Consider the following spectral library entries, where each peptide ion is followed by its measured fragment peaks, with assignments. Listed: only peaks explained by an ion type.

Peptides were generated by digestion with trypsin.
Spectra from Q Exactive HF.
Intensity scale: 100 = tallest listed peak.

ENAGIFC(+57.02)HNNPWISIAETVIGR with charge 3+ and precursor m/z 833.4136
173.1283 | 10 IS-CO internal; 175.1185 | 19 y1; 183.1131 | 3 IS-H2O internal; 185.1293 | 3 IA internal; 186.0875 | 5 NA internal; 201.0873 | 4 AE internal; 201.1234 | 17 IS internal; 213.1598 | 3 VI internal; 226.0818 | 13 b2-H2O; 232.1394 | 4 y2;
242.1490 | 11 AGI internal; 243.1088 | 4 NAG internal; 244.0916 | 12 b2; 256.1443 | 15 PW-CO internal; 272.1596 | 3 SIA internal; 284.1382 | 18 PW internal; 297.1176 | 9 b3-H2O; 315.1293 | 3 b3; 345.2212 | 9 y3; 354.1383 | 16 b4-H2O;
355.1225 | 3 b4-NH3; 372.1502 | 3 b4; 444.2917 | 3 y4; 467.2264 | 5 b5-H2O; 526.1840 | 4 C(+57.02)HNN internal; 545.3380 | 22 y5; 570.2408 | 5 b10-H2O^2+; 627.7663 | 4 b11^2+; 674.3902 | 20 y6; 745.4208 | 54 y7;
858.5040 | 23 y8; 927.5226 | 3 y9-H2O; 929.4050 | 3 b8; 945.5340 | 100 y9; 1058.6215 | 50 y10; 1119.5724 | 3 y20-NH3^2+; 1139.4678 | 19 b10-H2O; 1140.4569 | 12 b10-NH3; 1157.4624 | 16 b10; 1244.7012 | 5 y11;
1341.7352 | 13 y12
Match confidence: probable, 85%
Also possible: ENAGIFC(+57.02)HNNPWISIAETVLGR, unlikely, 15%

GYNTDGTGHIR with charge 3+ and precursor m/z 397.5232
86.0970 | 17 Imm-L/I; 87.0558 | 10 Imm-N; 88.0400 | 6 Imm-D; 110.0716 | 50 Imm-H; 136.0756 | 100 Imm-Y; 158.0921 | 3 y1-NH3; 159.0762 | 2 GT internal; 175.1187 | 31 y1; 188.1032 | 11 NT-CO internal; 193.0971 | 76 a2;
195.0873 | 10 GH internal; 198.0868 | 3 NT-H2O internal; 213.1328 | 2 y3^2+; 216.0978 | 6 NT internal; 221.0920 | 7 b2; 241.6439 | 3 y4^2+; 283.1647 | 2 y5-H2O^2+; 288.2027 | 9 y2; 292.1691 | 2 y5^2+; 320.6783 | 9 y6^2+;
378.1896 | 3 y7^2+; 419.7120 | 2 y8-H2O^2+; 425.2620 | 3 y3; 477.2196 | 2 y9-NH3^2+; 482.2828 | 17 y4; 583.3322 | 2 y5; 640.3532 | 25 y6; 737.3658 | 3 y7-H2O; 755.3808 | 18 y7; 856.4241 | 2 y8
Match confidence: confident, 99%

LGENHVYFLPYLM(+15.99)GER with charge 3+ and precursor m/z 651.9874
136.0755 | 36 Imm-Y; 143.1171 | 11 a2; 171.1129 | 6 b2; 175.1182 | 35 y1; 361.1801 | 8 y3; 441.2126 | 28 y7^2+; 444.2170 | 6 y4-CH4SO; 508.2149 | 7 y4; 551.2545 | 11 b5; 557.3024 | 23 y5-CH4SO;
621.3032 | 42 y5; 650.3220 | 14 b6; 720.3596 | 33 y6-CH4SO; 784.3598 | 13 y6; 813.3857 | 23 b7; 817.4200 | 100 y7-CH4SO; 881.4106 | 44 y7; 960.4547 | 33 b8
Match confidence: confident, 99%